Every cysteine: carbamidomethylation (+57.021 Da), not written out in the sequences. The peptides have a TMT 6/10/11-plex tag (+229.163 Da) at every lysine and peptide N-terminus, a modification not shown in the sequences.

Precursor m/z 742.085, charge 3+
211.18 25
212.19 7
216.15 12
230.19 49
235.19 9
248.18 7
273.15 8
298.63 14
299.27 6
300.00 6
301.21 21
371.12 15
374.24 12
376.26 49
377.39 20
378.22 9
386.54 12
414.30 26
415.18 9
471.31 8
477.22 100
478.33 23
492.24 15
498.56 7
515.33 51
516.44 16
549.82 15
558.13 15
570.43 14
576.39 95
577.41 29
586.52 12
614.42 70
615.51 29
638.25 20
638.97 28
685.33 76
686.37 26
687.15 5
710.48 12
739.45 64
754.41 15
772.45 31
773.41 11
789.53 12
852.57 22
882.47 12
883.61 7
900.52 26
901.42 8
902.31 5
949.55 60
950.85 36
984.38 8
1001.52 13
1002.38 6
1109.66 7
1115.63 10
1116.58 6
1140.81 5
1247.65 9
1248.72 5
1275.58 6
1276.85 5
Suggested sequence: AITVASQTNCPLYVTK (0.99)
Modified residues: only the fixed ones; Calculated monoisotopic mass: 2223.2339 Da; Protein: Dihydropyrimidinase-related protein 3 (Dpysl3, Q62188); Protein positions: 239-254
Marked peaks:
m/z 273.15: a1
m/z 301.21: b1
m/z 376.26: y1
m/z 414.30: b2
m/z 415.18: b2 iso1
m/z 477.22: y2
m/z 478.33: y2 iso1
m/z 492.24: b8-H2O++
m/z 515.33: b3
m/z 516.44: b3 iso1
m/z 576.39: y3
m/z 577.41: y3 iso1
m/z 614.42: b4
m/z 615.51: b4 iso1
m/z 638.25: b10++
m/z 685.33: b5
m/z 686.37: b5 iso1
m/z 739.45: y4
m/z 754.41: b6-H2O
m/z 772.45: b6
m/z 773.41: b6 iso1
m/z 852.57: y5
m/z 882.47: b7-H2O
m/z 883.61: b7-H2O iso1
m/z 900.52: b7
m/z 901.42: b7 iso1
m/z 949.55: y6
m/z 1001.52: b8
m/z 1002.38: b8 iso1
m/z 1109.66: y7
m/z 1115.63: b9
m/z 1116.58: b9 iso1
m/z 1275.58: b10

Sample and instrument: Species sampled: Mus musculus. The proteins were cleaved with trypsin. Instrument: Orbitrap Eclipse. Fragment tolerance: 0.5 m/z.